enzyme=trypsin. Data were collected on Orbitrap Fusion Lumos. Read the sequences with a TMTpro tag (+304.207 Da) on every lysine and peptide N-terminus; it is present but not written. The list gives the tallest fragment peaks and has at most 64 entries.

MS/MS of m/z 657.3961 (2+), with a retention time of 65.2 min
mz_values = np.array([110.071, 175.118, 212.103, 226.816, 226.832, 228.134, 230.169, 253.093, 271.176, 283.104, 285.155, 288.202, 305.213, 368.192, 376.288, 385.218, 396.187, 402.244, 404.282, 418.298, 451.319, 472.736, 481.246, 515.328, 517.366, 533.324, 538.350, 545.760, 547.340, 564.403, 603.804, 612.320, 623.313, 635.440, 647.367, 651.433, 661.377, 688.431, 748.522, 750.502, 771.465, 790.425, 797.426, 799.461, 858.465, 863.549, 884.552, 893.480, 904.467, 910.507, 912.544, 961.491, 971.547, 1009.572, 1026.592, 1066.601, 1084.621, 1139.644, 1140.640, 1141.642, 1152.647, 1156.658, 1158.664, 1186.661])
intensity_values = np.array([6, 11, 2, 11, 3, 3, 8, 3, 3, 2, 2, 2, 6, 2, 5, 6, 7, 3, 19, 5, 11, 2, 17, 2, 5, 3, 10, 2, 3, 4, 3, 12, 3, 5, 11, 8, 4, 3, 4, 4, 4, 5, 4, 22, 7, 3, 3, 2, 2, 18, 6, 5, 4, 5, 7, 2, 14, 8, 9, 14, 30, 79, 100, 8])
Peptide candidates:
1) VID[Dehydrated]GQINLR [0.85]
PTMs: dehydration on D3; Formula: C52[13C]7H101N15[15N]2O16; Calculated mass: 1312.7788 Da; Error: -0.9 ppm; Matched intensity: 23%; Bond coverage: 6 of 8; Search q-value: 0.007; Neutral mass: 1312.778 Da; Residues whose order the peaks leave open: D3-Q5
Peak labels:
y1 175.118
y2-NH3 271.176
internal D[Dehydrated]GQ 283.104
y2 288.202
tag ion 305.213
a1 376.288
y3-NH3 385.218
internal ID[Dehydrated]GQ 396.187
y3 402.244
b1 404.282
y4 515.328
b2 517.366
a5 771.465
y7 797.426
b5 799.461
a6 884.552
y8-NH3 893.480
y8 910.507
b6 912.544
b7 1026.592